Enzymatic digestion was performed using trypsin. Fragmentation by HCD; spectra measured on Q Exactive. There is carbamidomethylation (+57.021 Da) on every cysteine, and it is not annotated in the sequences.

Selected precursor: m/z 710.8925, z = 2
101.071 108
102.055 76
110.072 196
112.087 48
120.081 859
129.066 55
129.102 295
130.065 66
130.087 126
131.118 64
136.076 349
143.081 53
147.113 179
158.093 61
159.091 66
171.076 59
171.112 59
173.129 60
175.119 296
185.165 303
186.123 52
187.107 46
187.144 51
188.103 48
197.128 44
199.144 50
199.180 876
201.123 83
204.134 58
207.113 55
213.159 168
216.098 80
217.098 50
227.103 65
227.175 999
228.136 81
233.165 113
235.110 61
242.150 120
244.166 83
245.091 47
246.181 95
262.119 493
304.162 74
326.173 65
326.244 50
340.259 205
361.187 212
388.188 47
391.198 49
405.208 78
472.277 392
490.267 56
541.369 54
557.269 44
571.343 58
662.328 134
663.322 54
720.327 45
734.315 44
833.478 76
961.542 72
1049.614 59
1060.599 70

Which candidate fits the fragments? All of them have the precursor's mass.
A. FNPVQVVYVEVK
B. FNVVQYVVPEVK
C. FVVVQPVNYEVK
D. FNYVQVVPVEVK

Answer: B, FNVVQYVVPEVK. Per candidate, the matched b and y ions number 3 for A, 9 for B, 2 for C and 4 for D.

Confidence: near certain, 99%
Marked peaks:
| m/z | ion |
|---|---|
| 120.081 | F immonium |
| 262.119 | b2+ |
| 472.277 | y4+ |
| 136.076 | Y immonium |
| 129.102 | y1-H2O+ |
| 361.187 | b3+ |
| 147.113 | y1+ |
| 130.087 | y1-NH3+ |
| 101.071 | Q immonium |
| 246.181 | y2+ |
| 833.478 | y7+ |
| 102.055 | E immonium |
| 961.542 | y8+ |
| 1060.599 | y9+ |
| 326.173 | VPE internal |
| 571.343 | y5+ |
| 490.267 | VVQY internal |
| 391.198 | VQY internal |
| 245.091 | b2-NH3+ |